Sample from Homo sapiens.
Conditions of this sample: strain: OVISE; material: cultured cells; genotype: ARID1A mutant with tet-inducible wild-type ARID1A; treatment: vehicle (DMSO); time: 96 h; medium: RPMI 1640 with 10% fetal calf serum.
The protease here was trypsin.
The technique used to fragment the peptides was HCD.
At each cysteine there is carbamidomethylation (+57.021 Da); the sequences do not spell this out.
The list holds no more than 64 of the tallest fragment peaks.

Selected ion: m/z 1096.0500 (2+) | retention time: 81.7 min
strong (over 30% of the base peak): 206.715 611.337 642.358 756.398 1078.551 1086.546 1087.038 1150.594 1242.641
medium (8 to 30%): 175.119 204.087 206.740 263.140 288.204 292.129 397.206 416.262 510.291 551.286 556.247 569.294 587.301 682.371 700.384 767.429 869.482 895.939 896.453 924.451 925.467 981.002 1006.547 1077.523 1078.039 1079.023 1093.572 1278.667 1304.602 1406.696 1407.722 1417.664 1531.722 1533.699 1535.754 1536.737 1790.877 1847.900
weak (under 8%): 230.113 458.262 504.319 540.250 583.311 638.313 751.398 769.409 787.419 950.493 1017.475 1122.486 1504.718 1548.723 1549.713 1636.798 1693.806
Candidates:
  QTLGPGTEQQGSHLNPEQLR with an M+1 precursor, probability 90%
PTMs: none
Elemental formula: C91H148N30O33
Theoretical neutral mass: 2189.0825 Da
Intensity explained: 55%
Protein's organism: Homo sapiens
Residues whose order the peaks leave open: Q1-T2, P16-E17
Labelled peaks: 175.119 y1, 288.204 y2, 416.262 y3, 642.358 y5, 756.398 y6, 869.482 y7, 1006.547 y8, 1093.572 y9, 1150.594 y10, 1278.667 y11, 1406.696 y12, 1535.754 y13, 1636.798 y14, 1693.806 y15, 1790.877 y16, 895.939 y16 2+, 1847.900 y17, 924.451 y17 2+, 981.002 y18 2+, 230.113 b2, 1548.723 b15, 638.313 b7-NH3, 1417.664 b14-NH3, 1531.722 b15-NH3, 1086.546 prec-H2O 2+, 1087.038 prec-NH3 2+, 1549.713 b15 iso1